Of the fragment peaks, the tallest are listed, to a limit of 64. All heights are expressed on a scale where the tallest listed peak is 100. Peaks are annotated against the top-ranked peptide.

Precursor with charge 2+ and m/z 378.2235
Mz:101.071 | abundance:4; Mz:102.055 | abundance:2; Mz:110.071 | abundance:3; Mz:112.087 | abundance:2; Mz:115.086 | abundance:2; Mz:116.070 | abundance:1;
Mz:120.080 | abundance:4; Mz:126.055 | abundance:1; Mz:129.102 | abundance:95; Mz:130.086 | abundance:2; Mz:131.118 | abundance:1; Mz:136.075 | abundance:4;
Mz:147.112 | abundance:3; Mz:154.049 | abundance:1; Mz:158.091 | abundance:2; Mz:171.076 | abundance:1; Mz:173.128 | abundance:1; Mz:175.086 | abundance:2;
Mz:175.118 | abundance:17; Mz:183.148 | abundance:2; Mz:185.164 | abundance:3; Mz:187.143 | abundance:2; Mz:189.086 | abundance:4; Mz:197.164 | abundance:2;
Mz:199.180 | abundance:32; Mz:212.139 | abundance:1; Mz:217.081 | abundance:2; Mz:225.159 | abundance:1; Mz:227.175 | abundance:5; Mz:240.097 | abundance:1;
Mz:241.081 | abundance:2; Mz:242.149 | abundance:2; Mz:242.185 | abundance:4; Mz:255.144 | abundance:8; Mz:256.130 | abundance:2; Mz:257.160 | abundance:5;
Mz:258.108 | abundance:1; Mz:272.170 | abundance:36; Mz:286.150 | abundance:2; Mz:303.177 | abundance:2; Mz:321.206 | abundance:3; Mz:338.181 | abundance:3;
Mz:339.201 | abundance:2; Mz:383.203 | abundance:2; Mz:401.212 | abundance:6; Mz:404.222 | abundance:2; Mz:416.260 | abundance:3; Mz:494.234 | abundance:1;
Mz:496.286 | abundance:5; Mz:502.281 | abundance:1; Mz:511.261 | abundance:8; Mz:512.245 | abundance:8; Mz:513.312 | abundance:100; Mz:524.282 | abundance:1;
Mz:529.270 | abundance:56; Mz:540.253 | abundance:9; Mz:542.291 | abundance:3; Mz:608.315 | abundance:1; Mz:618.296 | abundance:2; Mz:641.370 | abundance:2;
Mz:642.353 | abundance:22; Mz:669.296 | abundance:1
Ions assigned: {"116.070": "y(1)", "272.170": "y(2)", "401.212": "y(3)", "529.270": "y(5)", "642.353": "y(6)", "227.175": "b(2)", "255.144": "y(2)-NH3", "383.203": "y(3)-H2O", "511.261": "y(5)-H2O", "512.245": "y(5)-NH3", "256.130": "y(5)-H2O^2", "199.180": "a(2)", "240.097": "int(AGE-H2O)", "242.149": "int(LAG)", "258.108": "int(AGE)", "102.055": "E immonium", "112.087": "R-NH3 immonium"}
Peptide: LLAGERP
Certainty: 0.95
Elemental formula: C33H58N10O10; Cleavages seen: 5 of 6; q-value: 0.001; Source protein: Phosphonoacetaldehyde hydrolase (phnX, Q9KLY5); Position in protein: 265-271; Residues the ladder does not order: A3-G4

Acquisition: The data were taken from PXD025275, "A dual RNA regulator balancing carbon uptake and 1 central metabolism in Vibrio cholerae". Source organism: Vibrio cholerae O1 biovar El Tor str. N16961. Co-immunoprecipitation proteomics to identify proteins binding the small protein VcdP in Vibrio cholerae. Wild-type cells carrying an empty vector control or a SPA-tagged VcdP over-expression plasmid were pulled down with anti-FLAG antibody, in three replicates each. The sample: material: cell lysate immunoprecipitate; genotype: wild type with SPA-tagged vcdP over-expression plasmid; treatment: anti-FLAG pull-down; medium: LB; time: mid-log phase. Digestion protease: trypsin. Instrument: Q Exactive Plus; fragmentation: HCD.